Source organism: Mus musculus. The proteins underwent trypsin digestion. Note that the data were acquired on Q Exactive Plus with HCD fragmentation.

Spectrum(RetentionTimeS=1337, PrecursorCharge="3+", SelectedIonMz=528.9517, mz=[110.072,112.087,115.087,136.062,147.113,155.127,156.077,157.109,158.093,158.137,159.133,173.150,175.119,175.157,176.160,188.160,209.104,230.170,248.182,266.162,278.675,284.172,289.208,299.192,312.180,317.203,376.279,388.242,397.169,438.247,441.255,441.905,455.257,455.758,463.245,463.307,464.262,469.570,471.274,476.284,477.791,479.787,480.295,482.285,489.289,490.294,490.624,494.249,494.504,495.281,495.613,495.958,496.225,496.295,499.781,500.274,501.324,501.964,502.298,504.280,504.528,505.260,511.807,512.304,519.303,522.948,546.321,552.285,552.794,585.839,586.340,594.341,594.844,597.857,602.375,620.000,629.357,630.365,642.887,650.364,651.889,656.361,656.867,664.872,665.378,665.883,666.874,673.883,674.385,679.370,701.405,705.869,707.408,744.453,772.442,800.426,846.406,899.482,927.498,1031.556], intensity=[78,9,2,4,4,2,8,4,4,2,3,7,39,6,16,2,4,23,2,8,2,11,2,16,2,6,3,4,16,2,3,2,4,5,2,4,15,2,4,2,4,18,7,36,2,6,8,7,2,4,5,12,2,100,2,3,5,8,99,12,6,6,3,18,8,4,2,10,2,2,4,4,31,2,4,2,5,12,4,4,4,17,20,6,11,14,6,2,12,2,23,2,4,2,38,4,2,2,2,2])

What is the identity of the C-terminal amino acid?
R (arginine).

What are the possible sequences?
[TMT6plex]-S[Phospho]PHK[TMT6plex]DLGHR
Certainty: confident

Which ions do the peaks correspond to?
H immonium 110.072, R-NH3 immonium 112.087, y1-H2O 157.109, y1-NH3 158.093, y1 175.119, intact tag 230.170, y2 312.180, b1 397.169, y6^2 477.791, y4 482.285, parent-H3PO4^3 496.295, parent-H2O^3 522.948, y7^2 546.321, b5^2 552.285, y8-H2O^2 585.839, y8^2 594.844, b8^2 705.869, PHK[TMT6plex]D internal 707.408

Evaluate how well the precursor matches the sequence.
The error is -0.4 ppm relative to the theoretical m/z of 528.9519.

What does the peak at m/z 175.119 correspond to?
It is y1 at m/z 175.119: the last residue (R), charge 1+.

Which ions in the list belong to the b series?
b1, b5 and b8.

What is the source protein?
UBX domain-containing protein 7 (Ubxn7, Q6P5G6), residues 328 to 336.